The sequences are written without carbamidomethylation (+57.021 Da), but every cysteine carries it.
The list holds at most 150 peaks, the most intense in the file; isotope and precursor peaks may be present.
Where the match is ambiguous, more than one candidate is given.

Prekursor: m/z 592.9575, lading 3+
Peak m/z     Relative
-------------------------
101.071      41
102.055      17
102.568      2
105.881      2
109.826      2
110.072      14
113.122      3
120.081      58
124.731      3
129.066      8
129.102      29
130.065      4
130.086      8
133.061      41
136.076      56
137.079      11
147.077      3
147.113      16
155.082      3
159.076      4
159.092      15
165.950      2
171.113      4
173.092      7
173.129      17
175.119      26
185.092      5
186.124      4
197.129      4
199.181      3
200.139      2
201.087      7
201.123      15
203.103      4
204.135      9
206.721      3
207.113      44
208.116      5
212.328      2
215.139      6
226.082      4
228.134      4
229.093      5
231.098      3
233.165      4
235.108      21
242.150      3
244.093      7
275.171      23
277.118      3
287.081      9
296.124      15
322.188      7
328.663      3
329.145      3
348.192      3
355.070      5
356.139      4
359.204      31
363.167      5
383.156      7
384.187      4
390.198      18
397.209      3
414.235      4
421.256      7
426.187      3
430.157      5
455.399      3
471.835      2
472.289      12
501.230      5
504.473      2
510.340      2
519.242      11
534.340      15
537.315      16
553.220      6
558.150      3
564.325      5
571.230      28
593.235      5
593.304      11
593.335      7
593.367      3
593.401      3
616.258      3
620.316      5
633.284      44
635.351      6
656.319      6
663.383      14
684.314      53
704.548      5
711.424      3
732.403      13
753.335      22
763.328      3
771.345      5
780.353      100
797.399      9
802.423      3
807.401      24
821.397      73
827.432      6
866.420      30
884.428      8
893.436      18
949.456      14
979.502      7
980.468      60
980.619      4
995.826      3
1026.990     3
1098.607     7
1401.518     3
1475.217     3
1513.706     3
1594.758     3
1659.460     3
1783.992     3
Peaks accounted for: y1 = 147.11 | y2 = 204.14 | y3 = 275.17 | y4 = 390.20 | y5 = 519.24 | y6 = 633.28 | y7 = 780.35 | y8 = 893.44 | y9 = 980.47 | b3 = 356.14 | b5 = 571.23 | b6 = 684.31 | b7 = 797.40 | b8 = 884.43 | y1-H2O = 129.10 | y1-NH3 = 130.09 | y2-H2O = 186.12 | y5-H2O = 501.23 | y6-NH3 = 616.26 | y7-NH3 = 763.33 | b2-CH4SO = 155.08 | b5-H2O = 553.22 | b6-CH4SO = 620.32 | b8-H2O = 866.42 | b9-H2O = 979.50 | a6 = 656.32 | int DAG = 244.09 | int SIF = 348.19 | int NEDA = 430.16 | imm. Q = 101.07 | imm. E = 102.06 | imm. H = 110.07 | imm. F = 120.08
Possible peptides:
- AM(+15.99)HSQILSIFNEDAGK | 99%
Mods: oxidation on M2
Molecular formula: C76H121N21O26S
Precursor error: -0.3 ppm
Backbone bonds with an ion: 12 of 15
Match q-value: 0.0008

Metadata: Organism: Nicotiana benthamiana. Sample conditions: material: leaf; extract: streptavidin-enriched biotinylated proteins; treatment: biotin labelling; method: Q Exactive HF, top7; pooled peak list. Digestion: trypsin. The software merged each recognised isotope cluster into one peak at charge 1.